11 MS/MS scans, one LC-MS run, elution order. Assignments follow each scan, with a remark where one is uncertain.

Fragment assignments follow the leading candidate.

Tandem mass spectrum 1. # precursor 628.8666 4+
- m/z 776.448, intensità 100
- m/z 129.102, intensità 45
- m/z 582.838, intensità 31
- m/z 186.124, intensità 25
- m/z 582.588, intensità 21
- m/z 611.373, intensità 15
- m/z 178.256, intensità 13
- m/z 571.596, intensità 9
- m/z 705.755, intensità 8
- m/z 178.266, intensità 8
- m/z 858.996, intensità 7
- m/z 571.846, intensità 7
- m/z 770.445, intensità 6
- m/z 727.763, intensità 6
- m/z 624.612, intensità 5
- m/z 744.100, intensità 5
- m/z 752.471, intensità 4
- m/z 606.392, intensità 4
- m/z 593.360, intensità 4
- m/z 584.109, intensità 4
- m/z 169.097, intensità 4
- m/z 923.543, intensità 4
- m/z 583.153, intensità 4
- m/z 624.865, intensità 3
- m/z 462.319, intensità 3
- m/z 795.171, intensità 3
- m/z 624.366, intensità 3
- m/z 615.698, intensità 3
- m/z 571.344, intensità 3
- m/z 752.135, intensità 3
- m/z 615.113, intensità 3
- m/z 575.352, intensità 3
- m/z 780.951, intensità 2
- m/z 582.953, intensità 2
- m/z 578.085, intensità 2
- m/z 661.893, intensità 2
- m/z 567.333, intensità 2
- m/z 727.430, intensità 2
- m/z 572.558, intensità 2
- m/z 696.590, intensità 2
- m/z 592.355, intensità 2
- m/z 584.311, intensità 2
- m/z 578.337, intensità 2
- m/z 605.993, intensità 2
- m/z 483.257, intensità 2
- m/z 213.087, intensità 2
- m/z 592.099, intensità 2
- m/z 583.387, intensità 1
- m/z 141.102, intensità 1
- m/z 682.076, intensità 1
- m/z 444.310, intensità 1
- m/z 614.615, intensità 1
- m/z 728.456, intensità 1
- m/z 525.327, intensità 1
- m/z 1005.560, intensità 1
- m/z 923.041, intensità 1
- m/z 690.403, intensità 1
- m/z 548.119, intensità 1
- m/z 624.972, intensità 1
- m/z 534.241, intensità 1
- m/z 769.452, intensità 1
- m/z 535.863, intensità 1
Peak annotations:
  169.097 b2-NH3
  186.124 b2
  213.087 int(PD)
  483.257 int(PDAAK)
  534.241 y4
  567.333 y9(2+)
  582.588 y21(4+)
  582.838 y21(4+)+i
  614.615 y22(4+)
  615.698 y16(3+)
  624.366 p-H2O(4+)
  624.612 p-NH3(4+)
  624.865 p-NH3(4+)+i
  682.076 y18(3+)
  690.403 b14(2+)
  705.755 y19(3+)
  744.100 y20(3+)
  776.448 y21(3+)
  780.951 y13(2+)
  858.996 y15(2+)
  923.041 y16(2+)
  1005.560 y8
Peptide: GKPDAAKKGVVKAEKSKKKKEEE
ID confidence: 0.90
Modifications: none; Precursor mass error: -0.5 ppm

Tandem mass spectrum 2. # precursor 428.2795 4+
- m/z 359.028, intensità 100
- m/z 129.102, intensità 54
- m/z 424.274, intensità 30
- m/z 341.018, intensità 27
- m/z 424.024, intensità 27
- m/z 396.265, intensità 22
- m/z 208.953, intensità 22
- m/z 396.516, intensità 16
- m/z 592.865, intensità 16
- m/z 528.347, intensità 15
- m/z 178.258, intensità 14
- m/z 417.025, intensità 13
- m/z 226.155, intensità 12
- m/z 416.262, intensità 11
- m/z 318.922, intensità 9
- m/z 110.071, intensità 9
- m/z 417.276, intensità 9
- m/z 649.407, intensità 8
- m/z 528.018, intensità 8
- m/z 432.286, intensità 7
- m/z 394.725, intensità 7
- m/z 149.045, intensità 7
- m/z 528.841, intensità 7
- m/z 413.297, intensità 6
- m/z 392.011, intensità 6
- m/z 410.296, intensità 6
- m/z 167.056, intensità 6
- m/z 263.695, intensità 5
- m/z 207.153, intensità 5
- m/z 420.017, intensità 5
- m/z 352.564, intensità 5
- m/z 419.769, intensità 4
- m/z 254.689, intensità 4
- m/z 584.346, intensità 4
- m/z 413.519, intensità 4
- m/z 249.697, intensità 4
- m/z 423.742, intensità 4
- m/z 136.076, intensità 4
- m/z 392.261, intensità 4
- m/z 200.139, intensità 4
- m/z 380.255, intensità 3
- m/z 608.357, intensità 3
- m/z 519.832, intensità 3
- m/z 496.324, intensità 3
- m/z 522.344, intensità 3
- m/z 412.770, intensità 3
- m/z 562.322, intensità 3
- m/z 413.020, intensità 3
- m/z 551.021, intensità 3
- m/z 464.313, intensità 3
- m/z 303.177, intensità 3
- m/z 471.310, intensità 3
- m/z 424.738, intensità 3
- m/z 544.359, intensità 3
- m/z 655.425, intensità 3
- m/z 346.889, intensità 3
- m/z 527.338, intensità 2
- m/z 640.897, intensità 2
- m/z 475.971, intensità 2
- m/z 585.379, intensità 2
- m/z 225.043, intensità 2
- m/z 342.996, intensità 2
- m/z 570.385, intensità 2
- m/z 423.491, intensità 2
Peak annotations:
  207.153 b3(2+)
  254.689 b4-H2O(2+)
  263.695 b4(2+)
  303.177 y2
  352.564 y8(3+)
  392.261 b6(2+)
  413.297 b3
  416.262 y3
  424.024 p-NH3(4+)
  424.274 p-NH3(4+)+i
  432.286 b10(3+)
  475.971 y11(3+)
  519.832 y8-NH3(2+)
  527.338 b8(2+)
  528.347 y8(2+)
  544.359 y4
  584.346 y9-NH3(2+)
  592.865 y9(2+)
  640.897 y10-NH3(2+)
  649.407 y10(2+)
  655.425 b5
Peptide: RKKIEKRNLKLRQ
ID confidence: 0.99
Modifications: none; Precursor mass error: -0.7 ppm

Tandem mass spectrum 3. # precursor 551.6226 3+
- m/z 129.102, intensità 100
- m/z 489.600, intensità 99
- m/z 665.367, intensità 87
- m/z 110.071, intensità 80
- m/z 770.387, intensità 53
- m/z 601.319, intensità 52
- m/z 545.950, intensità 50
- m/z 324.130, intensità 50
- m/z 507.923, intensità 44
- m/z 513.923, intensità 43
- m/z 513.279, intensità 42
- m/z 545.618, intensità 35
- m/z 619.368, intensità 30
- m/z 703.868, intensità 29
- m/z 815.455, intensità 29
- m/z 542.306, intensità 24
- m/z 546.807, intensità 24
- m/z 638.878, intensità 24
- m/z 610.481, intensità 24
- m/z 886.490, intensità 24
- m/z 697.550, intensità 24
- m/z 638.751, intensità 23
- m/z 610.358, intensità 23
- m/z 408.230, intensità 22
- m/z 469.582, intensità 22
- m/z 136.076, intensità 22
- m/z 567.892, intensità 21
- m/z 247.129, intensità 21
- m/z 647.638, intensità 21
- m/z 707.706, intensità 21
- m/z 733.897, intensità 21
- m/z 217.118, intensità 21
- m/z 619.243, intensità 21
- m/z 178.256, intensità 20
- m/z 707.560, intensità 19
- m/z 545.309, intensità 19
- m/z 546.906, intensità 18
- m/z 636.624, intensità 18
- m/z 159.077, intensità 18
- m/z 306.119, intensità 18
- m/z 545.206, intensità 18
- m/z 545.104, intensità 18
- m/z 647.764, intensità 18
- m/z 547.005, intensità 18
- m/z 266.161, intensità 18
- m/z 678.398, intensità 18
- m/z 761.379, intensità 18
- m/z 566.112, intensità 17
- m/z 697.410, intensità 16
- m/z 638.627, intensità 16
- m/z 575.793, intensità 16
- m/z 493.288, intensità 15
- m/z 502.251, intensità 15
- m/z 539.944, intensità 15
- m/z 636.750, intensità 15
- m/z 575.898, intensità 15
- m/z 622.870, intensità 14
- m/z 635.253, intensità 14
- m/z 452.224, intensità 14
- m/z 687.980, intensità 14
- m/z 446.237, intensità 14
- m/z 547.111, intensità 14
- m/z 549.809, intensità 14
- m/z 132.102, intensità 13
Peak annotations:
  110.071 Imm-H
  132.102 y1
  159.077 a2
  247.129 y2
  306.119 b3-H2O
  324.130 b3
  408.230 y6(2+)
  452.224 b4
  489.600 y12(3+)
  493.288 y8(2+)
  513.279 y13(3+)
  545.618 p-H2O(3+)
  545.950 p-NH3(3+)
  601.319 y10(2+)
  665.367 y11(2+)
  678.398 y5
  703.868 b12(2+)
  733.897 y12(2+)
  761.379 b13(2+)
  815.455 y6
  886.490 y7
Peptide: DAHKSEVAHRFKDL
ID confidence: 0.99
Modifications: none; Precursor mass error: +1.8 ppm

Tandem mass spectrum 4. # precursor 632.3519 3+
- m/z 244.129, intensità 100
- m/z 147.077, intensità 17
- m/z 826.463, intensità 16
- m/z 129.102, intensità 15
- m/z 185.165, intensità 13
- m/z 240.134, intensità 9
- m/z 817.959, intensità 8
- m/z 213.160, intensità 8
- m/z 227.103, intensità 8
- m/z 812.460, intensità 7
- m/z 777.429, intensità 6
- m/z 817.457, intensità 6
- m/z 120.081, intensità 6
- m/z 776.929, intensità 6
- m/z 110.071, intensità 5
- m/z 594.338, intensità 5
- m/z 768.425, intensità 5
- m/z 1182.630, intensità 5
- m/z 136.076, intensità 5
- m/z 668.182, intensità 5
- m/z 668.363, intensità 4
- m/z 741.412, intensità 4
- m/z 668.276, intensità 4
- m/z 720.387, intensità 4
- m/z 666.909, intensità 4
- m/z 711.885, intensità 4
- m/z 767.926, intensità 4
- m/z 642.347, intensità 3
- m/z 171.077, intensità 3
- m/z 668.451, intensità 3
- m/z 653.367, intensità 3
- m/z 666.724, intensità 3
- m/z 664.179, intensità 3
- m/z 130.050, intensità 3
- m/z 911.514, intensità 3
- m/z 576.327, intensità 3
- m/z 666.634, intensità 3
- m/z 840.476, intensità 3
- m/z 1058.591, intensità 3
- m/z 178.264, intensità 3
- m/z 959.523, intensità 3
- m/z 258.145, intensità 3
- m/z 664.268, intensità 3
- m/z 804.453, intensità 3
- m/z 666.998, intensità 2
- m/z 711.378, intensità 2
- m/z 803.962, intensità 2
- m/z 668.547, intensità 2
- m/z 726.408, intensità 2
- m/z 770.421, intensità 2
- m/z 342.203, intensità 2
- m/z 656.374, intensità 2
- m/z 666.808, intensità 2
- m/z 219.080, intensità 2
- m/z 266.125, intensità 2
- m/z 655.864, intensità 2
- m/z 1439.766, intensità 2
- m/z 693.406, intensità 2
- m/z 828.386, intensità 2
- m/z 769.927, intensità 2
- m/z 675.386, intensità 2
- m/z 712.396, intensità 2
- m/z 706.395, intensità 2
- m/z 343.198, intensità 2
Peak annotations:
  110.071 Imm-H
  120.081 Imm-F
  130.050 y1-NH3
  147.077 y1
  185.165 a2
  213.160 b2
  227.103 y2-NH3
  240.134 int(EK-H2O)
  244.129 y2
  258.145 int(EK)
  266.125 int(HQ)
  342.203 b3
  343.198 y3
  642.347 b6
  653.367 b12-H2O(2+)
  726.408 b13(2+)
  741.412 b7
  767.926 b14-H2O(2+)
  768.425 b14-H2O(2+)+i
  776.929 b14(2+)
  777.429 y14(2+)
  812.460 b8
  817.457 b15-H2O(2+)
  817.959 b15-H2O(2+)+i
  826.463 b15(2+)
  959.523 b9
  1058.591 b10
Peptide: LVEKGDVAFVKHQTVPQ
ID confidence: 0.99
Modifications: none; Precursor mass error: +1.4 ppm

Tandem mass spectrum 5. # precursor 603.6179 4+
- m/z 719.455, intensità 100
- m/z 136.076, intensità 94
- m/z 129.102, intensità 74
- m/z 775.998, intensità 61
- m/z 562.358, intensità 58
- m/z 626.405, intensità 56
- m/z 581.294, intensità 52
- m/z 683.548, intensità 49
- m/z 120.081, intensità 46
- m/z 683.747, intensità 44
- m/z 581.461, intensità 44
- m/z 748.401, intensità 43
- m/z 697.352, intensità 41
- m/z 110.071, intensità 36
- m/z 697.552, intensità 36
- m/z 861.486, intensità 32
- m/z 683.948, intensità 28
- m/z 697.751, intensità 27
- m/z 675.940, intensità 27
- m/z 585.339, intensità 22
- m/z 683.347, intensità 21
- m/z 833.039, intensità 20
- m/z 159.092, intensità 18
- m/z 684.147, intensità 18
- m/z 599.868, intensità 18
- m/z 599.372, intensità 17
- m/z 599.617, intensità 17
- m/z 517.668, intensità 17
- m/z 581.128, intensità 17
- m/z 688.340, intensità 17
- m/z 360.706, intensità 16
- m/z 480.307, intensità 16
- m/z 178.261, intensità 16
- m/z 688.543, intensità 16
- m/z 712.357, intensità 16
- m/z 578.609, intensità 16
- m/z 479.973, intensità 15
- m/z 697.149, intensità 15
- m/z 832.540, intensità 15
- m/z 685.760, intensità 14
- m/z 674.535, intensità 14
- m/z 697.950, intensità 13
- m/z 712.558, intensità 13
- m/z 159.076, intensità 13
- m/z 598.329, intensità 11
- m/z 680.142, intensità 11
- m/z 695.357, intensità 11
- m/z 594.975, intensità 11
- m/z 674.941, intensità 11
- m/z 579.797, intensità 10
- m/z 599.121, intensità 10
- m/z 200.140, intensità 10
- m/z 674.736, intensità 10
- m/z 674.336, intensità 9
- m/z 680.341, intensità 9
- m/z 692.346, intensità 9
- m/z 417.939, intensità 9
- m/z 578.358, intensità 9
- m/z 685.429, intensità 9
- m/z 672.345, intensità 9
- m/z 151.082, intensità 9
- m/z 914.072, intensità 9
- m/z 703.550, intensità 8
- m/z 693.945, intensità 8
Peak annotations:
  136.076 Imm-Y
  159.076 b2
  417.939 y11(3+)
  479.973 y13(3+)
  480.307 y13(3+)+i
  517.668 y14(3+)
  562.358 y10(2+)
  578.358 y21(4+)
  578.609 y21(4+)+i
  585.339 b6
  599.121 p-H2O(4+)
  599.372 p-H2O(4+)+i
  626.405 y11(2+)
  675.940 y12(2+)
  685.429 y18(3+)
  685.760 y18(3+)+i
  719.455 y13(2+)
  748.401 b7
  775.998 y14(2+)
  832.540 y15(2+)
  833.039 y15(2+)+i
  861.486 b8
  914.072 y16(2+)
Peptide: TGAKNLYIISVKGIKGRLNRLP
ID confidence: 0.90
Modifications: none; Precursor mass error: -4.6 ppm

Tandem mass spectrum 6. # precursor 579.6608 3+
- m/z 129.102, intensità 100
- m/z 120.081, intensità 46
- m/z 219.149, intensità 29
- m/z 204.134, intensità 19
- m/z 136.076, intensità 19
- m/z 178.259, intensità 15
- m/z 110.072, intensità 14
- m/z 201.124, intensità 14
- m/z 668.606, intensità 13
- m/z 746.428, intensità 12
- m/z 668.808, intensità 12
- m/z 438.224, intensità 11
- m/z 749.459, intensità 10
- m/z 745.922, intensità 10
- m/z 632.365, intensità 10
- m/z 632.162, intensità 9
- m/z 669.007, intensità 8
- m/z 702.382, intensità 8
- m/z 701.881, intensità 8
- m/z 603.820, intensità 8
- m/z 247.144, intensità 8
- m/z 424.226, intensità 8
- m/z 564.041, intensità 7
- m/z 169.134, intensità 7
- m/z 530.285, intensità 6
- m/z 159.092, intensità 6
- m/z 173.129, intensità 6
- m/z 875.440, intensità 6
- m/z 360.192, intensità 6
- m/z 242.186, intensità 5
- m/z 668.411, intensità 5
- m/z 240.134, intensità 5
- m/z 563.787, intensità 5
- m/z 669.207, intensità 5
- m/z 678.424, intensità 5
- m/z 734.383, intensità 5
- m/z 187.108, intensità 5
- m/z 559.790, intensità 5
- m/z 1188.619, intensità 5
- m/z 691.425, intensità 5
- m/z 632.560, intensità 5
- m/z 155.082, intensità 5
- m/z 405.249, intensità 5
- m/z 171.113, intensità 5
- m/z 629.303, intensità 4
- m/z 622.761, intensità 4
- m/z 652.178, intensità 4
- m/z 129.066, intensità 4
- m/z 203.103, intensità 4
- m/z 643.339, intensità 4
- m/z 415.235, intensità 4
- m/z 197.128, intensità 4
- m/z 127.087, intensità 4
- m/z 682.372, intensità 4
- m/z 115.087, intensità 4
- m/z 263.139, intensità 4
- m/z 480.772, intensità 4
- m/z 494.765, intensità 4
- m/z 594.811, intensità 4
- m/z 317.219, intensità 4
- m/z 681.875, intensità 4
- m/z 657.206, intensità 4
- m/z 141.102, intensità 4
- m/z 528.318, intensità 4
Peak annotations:
  110.072 Imm-H
  120.081 Imm-F
  187.108 y2-NH3
  201.124 y4-NH3(2+)
  204.134 y2
  219.149 a2
  247.144 b2
  317.219 y3
  438.224 b7(2+)
  494.765 b8(2+)
  530.285 b9(2+)
  594.811 b10-H2O(2+)
  603.820 b10(2+)
  678.424 y6
  681.875 y12(2+)
  682.372 y12(2+)+i
  701.881 b12-H2O(2+)
  702.382 b12-H2O(2+)+i
  745.922 y13(2+)
  746.428 y13(2+)+i
  749.459 y7
  875.440 b7
  1188.619 b10-H2O
Peptide: FVKEFSHIAFLTIKG
ID confidence: 0.99
Modifications: none; Precursor mass error: -3.2 ppm

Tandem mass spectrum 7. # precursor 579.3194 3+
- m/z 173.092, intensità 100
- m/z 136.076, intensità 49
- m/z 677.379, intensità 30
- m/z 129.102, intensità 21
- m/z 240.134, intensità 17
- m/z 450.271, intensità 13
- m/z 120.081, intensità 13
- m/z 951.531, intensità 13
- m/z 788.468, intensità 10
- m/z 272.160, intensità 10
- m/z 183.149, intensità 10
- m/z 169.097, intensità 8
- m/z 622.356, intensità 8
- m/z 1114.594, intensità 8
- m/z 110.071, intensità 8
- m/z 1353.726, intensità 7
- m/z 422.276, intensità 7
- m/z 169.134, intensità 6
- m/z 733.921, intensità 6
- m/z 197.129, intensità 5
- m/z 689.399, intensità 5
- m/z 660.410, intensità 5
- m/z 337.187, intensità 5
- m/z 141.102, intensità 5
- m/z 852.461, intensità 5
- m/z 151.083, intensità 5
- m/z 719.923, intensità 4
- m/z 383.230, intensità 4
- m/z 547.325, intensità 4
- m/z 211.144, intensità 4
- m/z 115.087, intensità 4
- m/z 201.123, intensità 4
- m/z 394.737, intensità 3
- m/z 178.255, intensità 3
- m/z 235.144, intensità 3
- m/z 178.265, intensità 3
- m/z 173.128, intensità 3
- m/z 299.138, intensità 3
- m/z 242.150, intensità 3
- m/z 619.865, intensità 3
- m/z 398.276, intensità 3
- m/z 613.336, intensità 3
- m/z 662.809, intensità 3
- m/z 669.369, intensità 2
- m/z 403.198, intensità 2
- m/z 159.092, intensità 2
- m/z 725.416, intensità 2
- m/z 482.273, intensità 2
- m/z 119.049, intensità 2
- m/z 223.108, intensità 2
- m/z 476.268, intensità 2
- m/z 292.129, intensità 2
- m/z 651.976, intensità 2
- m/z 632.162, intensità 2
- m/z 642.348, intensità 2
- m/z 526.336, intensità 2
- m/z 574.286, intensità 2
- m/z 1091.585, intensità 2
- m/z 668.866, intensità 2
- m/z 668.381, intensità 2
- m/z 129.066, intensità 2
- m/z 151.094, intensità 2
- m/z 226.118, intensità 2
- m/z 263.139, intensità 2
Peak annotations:
  136.076 Imm-Y
  141.102 int(PA-CO)
  169.097 int(PA)
  173.092 y2
  183.149 int(PL-CO)
  211.144 int(PL)
  235.144 a2
  240.134 int(PAA)
  242.150 int(IQ)
  263.139 b2
  292.129 int(QY)
  337.187 int(PAAP)
  383.230 y4
  394.737 b7(2+)
  398.276 int(KGVI)
  403.198 int(YPAA)
  450.271 int(PAAPL)
  476.268 b8(2+)
  547.325 b5
  622.356 y7
  660.410 b6
  788.468 b7
  951.531 b8
  1114.594 b9
  1353.726 b12
Peptide: YVKGVIQYYPAAPLPG
ID confidence: 0.99
Modifications: none; Precursor mass error: +1.1 ppm

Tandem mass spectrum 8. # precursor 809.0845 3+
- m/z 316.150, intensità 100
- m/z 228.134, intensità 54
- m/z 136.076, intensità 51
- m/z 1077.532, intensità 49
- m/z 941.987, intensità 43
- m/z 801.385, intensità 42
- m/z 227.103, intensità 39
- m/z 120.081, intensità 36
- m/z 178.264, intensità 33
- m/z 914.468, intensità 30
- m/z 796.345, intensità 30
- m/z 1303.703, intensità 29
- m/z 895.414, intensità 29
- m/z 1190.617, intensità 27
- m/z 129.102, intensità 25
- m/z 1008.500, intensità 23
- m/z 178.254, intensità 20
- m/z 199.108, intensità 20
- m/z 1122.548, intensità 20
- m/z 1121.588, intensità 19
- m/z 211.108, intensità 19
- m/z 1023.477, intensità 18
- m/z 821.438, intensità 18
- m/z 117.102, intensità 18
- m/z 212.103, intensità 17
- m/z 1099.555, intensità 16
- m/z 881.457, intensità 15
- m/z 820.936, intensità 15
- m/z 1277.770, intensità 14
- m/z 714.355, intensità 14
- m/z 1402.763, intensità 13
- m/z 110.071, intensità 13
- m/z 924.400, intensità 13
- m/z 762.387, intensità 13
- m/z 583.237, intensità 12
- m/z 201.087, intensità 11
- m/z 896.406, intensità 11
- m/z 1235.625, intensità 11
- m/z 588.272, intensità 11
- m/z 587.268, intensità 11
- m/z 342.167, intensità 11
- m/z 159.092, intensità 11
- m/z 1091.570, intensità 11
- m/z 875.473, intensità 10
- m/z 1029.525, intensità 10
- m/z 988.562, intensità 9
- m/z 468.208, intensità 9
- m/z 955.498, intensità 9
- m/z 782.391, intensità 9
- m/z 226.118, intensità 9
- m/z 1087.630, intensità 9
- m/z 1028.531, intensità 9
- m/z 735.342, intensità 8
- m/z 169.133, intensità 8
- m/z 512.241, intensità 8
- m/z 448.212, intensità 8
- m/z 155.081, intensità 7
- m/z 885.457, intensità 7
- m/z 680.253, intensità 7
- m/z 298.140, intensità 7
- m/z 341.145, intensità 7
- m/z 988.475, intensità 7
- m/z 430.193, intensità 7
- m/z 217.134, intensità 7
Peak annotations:
  136.076 Imm-Y
  155.081 int(GP)
  199.108 int(PE-CO)
  201.087 y2-H2O
  211.108 b2-NH3
  212.103 int(NP)
  226.118 int(QP)
  227.103 int(PE)
  228.134 b2
  298.140 y3-H2O
  316.150 y3
  341.145 int(NPE)
  430.193 y4
  468.208 int(PSGPE)
  583.237 int(PSGPED)
  714.355 y7
  801.385 y8
  896.406 a9
  914.468 y9
  924.400 b9
  1023.477 b10
  1077.532 y10
  1099.555 y21(2+)
  1122.548 b11
  1190.617 y11
  1235.625 b12
  1303.703 y12
  1402.763 y13
Peptide: VQPSGPEDNVVIIYLSRAGNPEA
ID confidence: 0.99
Modifications: none; Precursor mass error: +1.3 ppm

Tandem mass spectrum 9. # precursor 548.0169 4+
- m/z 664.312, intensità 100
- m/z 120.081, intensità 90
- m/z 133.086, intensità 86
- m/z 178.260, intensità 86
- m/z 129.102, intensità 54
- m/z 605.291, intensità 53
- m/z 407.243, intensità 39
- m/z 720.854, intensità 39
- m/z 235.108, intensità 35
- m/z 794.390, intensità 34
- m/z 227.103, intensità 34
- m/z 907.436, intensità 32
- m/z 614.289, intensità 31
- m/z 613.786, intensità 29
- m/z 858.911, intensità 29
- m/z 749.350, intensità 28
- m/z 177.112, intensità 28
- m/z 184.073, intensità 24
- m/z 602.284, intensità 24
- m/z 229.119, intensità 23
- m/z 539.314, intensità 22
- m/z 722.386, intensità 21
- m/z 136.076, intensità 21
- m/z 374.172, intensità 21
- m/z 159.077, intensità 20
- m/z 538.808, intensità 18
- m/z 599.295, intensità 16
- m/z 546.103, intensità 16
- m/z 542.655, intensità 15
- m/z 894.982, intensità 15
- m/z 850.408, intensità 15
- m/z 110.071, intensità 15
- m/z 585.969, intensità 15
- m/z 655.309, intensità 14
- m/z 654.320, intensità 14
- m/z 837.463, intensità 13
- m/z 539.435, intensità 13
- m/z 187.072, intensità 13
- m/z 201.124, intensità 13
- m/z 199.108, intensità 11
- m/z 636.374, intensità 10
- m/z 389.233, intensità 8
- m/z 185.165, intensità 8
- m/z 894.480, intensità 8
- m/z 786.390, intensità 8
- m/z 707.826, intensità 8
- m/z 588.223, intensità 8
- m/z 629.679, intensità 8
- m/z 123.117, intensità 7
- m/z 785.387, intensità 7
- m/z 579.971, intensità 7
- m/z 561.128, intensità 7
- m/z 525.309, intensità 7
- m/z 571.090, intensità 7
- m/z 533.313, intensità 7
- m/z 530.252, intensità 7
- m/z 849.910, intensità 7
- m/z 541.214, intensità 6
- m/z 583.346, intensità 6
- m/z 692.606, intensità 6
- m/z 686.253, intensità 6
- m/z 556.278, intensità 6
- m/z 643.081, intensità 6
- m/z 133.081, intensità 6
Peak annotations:
  120.081 Imm-F
  201.124 a2
  229.119 b2
  374.172 int(FPE)
  602.284 b5
  605.291 y15(3+)
  613.786 y10(2+)
  614.289 y10(2+)+i
  654.320 y16(3+)
  655.309 y11-H2O(2+)
  664.312 y11(2+)
  720.854 y12(2+)
  749.350 b6
  785.387 y13-H2O(2+)
  794.390 y13(2+)
  849.910 y14-H2O(2+)
  858.911 y14(2+)
  907.436 y15(2+)
Peptide: IDFPEFLTMMARKMKDTD
ID confidence: 0.90
Modifications: none; Precursor mass error: +0.8 ppm

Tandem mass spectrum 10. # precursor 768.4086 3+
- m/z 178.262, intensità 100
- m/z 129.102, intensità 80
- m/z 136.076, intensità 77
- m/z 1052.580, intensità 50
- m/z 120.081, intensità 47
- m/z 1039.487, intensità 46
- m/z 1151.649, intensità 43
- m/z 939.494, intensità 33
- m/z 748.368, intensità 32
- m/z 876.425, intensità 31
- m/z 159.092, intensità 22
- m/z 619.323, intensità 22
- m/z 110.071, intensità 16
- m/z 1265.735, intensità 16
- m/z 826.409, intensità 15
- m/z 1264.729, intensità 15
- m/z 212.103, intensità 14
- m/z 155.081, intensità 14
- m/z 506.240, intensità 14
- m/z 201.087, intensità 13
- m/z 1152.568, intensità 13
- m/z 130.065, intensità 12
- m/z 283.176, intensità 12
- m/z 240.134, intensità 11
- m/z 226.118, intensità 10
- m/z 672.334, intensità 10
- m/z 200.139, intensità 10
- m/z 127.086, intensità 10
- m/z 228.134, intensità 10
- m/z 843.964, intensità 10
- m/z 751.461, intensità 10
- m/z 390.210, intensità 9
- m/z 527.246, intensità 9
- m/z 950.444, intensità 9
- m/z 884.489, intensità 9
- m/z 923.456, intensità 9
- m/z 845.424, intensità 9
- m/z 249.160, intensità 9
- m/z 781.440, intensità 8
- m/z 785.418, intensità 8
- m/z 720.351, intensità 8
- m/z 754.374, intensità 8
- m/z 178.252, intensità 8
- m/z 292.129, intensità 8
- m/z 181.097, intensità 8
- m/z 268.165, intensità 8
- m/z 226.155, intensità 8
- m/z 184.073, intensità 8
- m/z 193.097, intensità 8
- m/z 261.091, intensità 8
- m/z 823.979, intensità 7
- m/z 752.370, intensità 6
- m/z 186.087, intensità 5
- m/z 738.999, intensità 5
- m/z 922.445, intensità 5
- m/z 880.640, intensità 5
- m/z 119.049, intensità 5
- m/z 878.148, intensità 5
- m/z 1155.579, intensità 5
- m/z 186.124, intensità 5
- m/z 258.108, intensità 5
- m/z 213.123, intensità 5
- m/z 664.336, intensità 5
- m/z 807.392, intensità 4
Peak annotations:
  127.086 a2
  136.076 Imm-Y
  155.081 b2
  201.087 y2-H2O
  258.108 int(QE)
  261.091 int(ME)
  268.165 b3
  292.129 int(YQ)
  506.240 y4
  619.323 y5
  748.368 y6
  876.425 y7
  939.494 b10
  1039.487 y8
  1052.580 b11
  1151.649 b12
  1152.568 y9
  1264.729 b13
  1265.735 b13+i
Peptide: GPLPPGPPPEIVIYQELRMEA
ID confidence: 0.99
Modifications: none; Precursor mass error: +0.4 ppm

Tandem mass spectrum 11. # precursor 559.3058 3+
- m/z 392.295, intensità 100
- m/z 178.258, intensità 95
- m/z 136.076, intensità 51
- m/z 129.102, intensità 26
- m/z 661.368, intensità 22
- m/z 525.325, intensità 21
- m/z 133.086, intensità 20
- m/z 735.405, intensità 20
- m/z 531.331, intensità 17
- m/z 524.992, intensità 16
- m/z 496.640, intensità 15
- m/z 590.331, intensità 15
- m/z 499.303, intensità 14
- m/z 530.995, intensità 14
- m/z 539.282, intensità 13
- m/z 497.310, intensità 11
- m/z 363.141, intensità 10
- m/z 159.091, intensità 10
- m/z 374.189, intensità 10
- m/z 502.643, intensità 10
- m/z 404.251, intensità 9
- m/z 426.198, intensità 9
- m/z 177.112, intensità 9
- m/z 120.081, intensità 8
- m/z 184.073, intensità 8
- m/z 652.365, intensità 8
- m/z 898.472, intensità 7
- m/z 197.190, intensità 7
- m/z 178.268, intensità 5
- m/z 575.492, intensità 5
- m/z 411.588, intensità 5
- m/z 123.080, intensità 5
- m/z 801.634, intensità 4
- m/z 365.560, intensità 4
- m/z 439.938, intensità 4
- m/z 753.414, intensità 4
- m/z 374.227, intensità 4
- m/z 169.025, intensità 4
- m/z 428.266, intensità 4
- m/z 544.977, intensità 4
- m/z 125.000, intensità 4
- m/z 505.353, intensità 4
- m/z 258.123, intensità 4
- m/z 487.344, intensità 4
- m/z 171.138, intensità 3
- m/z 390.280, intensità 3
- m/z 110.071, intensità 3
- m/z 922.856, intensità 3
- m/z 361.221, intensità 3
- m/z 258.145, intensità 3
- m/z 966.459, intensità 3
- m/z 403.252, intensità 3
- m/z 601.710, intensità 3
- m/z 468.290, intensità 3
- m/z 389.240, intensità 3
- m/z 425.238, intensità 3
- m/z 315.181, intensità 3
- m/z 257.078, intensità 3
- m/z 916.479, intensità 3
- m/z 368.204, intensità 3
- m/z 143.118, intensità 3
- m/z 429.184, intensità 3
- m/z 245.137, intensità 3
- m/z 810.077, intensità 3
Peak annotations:
  136.076 Imm-Y
  159.091 Imm-W
  258.145 y3-H2O
  404.251 y4
  425.238 int(PVDI)
  426.198 b4
  428.266 int(WKL)
  499.303 int(AWKL)
  539.282 b5
  590.331 y5
  652.365 b6
  661.368 y6
  735.405 b7-H2O
  753.414 b7
  898.472 b8-H2O
  916.479 b8
Peptide: NPVDILTYVAWKLSG
ID confidence: 0.50
Close rivals: NPVDILTYVAWKISG - 0.50
These differ only by I and L, which have the same mass.

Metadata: This one is from Homo sapiens. Recorded for this sample: material: brain tumor tissue; clinical group: medulloblastoma; extract: HLA class II immunoprecipitation (Tü39 and L243). Enzyme field: none; sample not digested. MS/MS on Orbitrap Fusion Lumos, fragmentation by HCD.